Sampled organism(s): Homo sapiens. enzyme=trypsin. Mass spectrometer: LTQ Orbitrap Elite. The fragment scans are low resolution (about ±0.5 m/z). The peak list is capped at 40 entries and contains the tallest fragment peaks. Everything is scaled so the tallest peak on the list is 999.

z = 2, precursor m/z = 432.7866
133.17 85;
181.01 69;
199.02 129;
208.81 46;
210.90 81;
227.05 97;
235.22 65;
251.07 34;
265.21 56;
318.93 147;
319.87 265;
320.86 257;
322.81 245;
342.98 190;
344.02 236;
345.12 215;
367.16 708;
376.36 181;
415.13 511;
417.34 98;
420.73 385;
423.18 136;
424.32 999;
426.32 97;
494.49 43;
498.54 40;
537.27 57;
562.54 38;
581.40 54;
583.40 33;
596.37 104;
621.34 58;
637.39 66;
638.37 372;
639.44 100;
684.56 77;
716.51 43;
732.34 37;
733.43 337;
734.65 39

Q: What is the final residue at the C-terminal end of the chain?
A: Arginine, R.

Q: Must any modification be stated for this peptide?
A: Yes. Modification(s): a SILAC label on K6 and a heavy SILAC label on R7.

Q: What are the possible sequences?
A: LLTSHK[Label:2H(4)]R[Label:13C(6)] (98%)

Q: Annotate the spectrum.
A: y1 at 181.01, a2 at 199.02, b2 at 227.05, y5(2+) at 319.87, y6-H2O(2+) at 367.16, y6(2+) at 376.36, b4 at 415.13, y4 at 537.27, y5-NH3 at 621.34, y5 at 638.37, y5 13C at 639.44

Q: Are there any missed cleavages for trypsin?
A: No site was missed.

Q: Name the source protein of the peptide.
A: H/ACA ribonucleoprotein complex subunit DKC1 (DKC1, O60832), residues 292 to 298.

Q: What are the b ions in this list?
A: b2 and b4.